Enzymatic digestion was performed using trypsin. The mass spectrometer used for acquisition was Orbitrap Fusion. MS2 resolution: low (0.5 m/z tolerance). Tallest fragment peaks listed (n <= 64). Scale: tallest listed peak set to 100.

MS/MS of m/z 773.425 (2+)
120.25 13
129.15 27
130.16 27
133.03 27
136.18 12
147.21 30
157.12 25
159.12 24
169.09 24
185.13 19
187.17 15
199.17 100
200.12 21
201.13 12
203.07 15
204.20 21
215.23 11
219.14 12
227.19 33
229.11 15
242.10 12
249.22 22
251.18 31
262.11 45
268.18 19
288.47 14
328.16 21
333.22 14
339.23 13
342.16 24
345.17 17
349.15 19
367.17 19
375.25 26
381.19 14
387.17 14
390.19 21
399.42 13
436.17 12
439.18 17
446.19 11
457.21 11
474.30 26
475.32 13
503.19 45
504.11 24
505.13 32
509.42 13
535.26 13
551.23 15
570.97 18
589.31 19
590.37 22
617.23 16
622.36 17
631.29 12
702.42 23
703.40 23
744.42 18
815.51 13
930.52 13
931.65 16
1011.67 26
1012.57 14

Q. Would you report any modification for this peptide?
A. Affirmative: cyclisation to pyroglutamate on the N-terminus.

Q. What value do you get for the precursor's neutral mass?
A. Computed: 1544.835 Da. Method: (m/z − 1.00728) × 2.

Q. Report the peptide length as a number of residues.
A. The peptide is 15 residues long.

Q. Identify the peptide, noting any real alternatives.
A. (-17.03)-QAPSPAPVALQLWGK
Probability correct: 0.99

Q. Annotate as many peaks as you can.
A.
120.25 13 none
129.15 27 y1-H2O
130.16 27 none
133.03 27 none
136.18 12 none
147.21 30 y1
157.12 25 none
159.12 24 W immonium
169.09 24 none
185.13 19 none
187.17 15 y2-NH3
199.17 100 none
200.12 21 none
201.13 12 none
203.07 15 none
204.20 21 y2
215.23 11 none
219.14 12 none
227.19 33 none
229.11 15 none
242.10 12 none
249.22 22 none
251.18 31 none
262.11 45 b3-H2O
268.18 19 none
288.47 14 none
328.16 21 none
333.22 14 none
339.23 13 a4
342.16 24 none
345.17 17 none
349.15 19 b4-H2O
367.17 19 b4
375.25 26 none
381.19 14 none
387.17 14 none
390.19 21 y3
399.42 13 none
436.17 12 a5
439.18 17 none
446.19 11 b5-H2O
457.21 11 none
474.30 26 none
475.32 13 none
503.19 45 y4
504.11 24 none
505.13 32 none
509.42 13 none
535.26 13 b6
551.23 15 none
570.97 18 none
589.31 19 none
590.37 22 y11++
617.23 16 none
622.36 17 none
631.29 12 y5
702.42 23 none
703.40 23 none
744.42 18 y6
815.51 13 y7
930.52 13 none
931.65 16 none
1011.67 26 y9
1012.57 14 y9 isotope

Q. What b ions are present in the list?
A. b4 and b6.

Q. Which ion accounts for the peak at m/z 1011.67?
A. mz=1011.67; ion=y9; description=the last 9 residues (PVALQLWGK), charge 1+